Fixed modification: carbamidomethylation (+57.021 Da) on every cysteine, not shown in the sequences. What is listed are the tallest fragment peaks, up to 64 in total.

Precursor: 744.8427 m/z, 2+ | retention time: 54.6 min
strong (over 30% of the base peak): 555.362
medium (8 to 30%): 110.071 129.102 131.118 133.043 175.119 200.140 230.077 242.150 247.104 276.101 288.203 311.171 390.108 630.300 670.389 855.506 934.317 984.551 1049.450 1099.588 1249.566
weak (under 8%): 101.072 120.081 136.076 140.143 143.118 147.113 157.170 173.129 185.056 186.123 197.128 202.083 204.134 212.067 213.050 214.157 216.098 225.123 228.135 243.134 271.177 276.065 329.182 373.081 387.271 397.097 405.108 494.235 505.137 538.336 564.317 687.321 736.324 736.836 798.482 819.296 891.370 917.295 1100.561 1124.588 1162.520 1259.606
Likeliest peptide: DNCDEGKDPAVIR 0.99
Elemental formula: C59H97N19O24S | Theoretical neutral mass: 1487.6675 Da | Precursor error: +2.3 ppm | Bond coverage: 11 of 12 | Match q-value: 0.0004 | Source protein: Ganglioside GM2 activator (GM2A, P17900) | Protein positions: 37-49 | Organism: Homo sapiens | Peptide ends: one end was not made by the enzyme
Labelled peaks: y1 175.119, y2 288.203, y3 387.271, y5 555.362, y6 670.389, y7 798.482, y8 855.506, y9 984.551, y11 1259.606, y11^2+ 630.300, y12^2+ 687.321, b2 230.077, b3 390.108, b4 505.137, b7 819.296, b8 934.317, y2-17 271.177, y5-17 538.336, b2-18 212.067, b2-17 213.050, b3-17 373.081, b8-17 917.295, a2 202.083, precursor-17^2+ 736.324, internal GK 186.123, internal CD 276.065, internal CDE 405.108, Imm-C(cam) 133.043

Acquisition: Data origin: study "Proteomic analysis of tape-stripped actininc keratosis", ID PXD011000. The sample under study is from Homo sapiens. Sample conditions: material: skin stratum corneum (tape strip); clinical group: normal skin. Proteolytic enzyme: trypsin. Fragmentation by HCD; spectra measured on Q Exactive.